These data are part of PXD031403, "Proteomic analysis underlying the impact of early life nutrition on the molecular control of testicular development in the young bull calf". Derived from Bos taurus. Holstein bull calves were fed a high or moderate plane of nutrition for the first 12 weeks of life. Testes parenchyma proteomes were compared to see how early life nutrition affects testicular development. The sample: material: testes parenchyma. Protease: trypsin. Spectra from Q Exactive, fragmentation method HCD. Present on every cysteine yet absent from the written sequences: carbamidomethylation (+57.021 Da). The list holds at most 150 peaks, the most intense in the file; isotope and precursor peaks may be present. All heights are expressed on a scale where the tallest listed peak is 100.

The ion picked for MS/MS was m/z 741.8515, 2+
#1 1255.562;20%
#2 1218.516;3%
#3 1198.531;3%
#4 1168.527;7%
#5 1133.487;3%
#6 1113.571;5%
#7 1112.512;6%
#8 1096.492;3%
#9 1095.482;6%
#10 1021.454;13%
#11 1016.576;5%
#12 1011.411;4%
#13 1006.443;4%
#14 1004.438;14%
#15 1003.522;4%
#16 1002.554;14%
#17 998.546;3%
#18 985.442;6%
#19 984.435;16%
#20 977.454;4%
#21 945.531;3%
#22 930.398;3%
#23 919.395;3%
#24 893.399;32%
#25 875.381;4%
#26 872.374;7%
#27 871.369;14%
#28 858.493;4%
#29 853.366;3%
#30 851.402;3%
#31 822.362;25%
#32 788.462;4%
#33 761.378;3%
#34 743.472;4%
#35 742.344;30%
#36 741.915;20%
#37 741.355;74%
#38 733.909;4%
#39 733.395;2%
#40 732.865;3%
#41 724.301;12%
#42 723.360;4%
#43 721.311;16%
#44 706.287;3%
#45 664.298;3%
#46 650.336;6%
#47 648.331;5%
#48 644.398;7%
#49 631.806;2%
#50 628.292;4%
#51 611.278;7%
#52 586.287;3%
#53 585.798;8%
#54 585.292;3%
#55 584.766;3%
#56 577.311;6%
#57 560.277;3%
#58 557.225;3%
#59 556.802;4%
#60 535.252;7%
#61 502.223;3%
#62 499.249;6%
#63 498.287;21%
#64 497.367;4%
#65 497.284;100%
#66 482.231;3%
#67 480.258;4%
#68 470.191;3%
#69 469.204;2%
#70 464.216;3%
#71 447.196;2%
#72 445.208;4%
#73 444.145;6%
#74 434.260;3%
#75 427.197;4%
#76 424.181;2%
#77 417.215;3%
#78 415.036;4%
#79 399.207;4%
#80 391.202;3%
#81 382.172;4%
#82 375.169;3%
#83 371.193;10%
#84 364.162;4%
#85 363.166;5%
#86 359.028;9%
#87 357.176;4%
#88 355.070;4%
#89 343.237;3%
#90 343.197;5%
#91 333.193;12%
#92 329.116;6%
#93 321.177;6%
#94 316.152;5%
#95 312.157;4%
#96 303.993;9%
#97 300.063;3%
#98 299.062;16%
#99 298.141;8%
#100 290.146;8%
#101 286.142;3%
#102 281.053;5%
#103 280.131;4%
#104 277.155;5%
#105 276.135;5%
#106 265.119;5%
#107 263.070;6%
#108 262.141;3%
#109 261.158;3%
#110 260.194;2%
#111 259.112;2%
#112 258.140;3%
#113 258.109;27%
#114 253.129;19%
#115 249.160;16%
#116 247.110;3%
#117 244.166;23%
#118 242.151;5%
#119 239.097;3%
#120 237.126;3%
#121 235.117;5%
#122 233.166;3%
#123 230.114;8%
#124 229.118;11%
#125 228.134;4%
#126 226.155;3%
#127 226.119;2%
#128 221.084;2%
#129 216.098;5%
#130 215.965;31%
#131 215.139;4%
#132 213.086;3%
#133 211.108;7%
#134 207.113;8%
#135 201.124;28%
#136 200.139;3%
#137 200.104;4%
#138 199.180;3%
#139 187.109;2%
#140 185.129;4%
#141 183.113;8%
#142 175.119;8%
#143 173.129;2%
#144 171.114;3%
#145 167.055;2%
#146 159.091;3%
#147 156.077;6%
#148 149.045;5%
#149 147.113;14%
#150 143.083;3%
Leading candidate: AADLQLEMTQEPH [99%]
Molecular formula: C62H99N17O23S
Calculated monoisotopic mass: 1481.6820 Da
Precursor error: +4.3 ppm
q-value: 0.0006
Protein match: Branched-chain-amino-acid aminotransferase, mitochondrial (BCAT2, Q5EA40)
Stretches of unproven order: E7-M8, T9-Q10
Marked peaks:
mz,ion
156.077,y1
253.129,y2
382.172,y3
611.278,y5
871.369,y7
984.435,y8
1112.512,y9
143.083,b2
258.109,b3
371.193,b4
499.249,b5
235.117,y2-H2O
364.162,y3-H2O
724.301,y6-H2O
1095.482,y9-NH3
482.231,b5-NH3
723.360,b7-H2O
230.114,a3
343.197,a4
259.112,b3 13C
872.374,y7 13C
985.442,y8 13C
1096.492,y9-NH3 13C